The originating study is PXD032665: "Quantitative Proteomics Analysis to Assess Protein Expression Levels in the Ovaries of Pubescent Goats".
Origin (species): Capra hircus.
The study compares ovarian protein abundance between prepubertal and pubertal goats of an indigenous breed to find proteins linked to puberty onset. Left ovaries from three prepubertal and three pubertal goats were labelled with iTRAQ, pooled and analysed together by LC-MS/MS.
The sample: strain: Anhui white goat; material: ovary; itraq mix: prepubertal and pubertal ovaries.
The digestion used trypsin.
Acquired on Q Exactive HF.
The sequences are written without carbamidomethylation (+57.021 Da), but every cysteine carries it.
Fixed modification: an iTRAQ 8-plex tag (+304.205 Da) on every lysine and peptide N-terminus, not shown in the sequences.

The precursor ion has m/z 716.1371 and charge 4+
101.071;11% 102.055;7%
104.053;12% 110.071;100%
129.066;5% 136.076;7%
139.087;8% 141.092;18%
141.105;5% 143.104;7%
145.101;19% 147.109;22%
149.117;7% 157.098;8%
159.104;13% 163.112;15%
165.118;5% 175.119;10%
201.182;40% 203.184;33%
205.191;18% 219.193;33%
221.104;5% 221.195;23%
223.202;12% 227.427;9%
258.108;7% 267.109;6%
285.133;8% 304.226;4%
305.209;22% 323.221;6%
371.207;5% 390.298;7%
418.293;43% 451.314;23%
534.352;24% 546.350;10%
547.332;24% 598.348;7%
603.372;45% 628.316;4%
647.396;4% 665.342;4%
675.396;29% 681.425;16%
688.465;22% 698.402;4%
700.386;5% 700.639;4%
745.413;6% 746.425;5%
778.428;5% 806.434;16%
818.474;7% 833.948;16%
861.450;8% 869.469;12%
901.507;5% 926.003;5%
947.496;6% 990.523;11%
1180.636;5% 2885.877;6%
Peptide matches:
1. LEQMPSKEDAIEHFM(+15.99)K (0.99)
PTMs: oxidation on M15
Monoisotopic mass: 2860.5231 Da
Mass error: -1.3 ppm
Share of listed intensity explained: 44%
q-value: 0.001
Measured neutral mass: 2860.519 Da
Identified fragments: 451.314 y1, 598.348 y2, 745.413 y3, 418.293 b1, 547.332 b2, 675.396 b3, 806.434 b4, 990.523 b6, 833.948 b9++, 869.469 b10++, 926.003 b11++, 534.352 y2-CH4SO, 818.474 y4-CH4SO, 390.298 a1, 647.396 a3, 746.425 int PSKE, 861.450 int PSKED, 101.071 immonium Q, 102.055 immonium E, 104.053 immonium M, 110.071 immonium H, 305.209 cleaved tag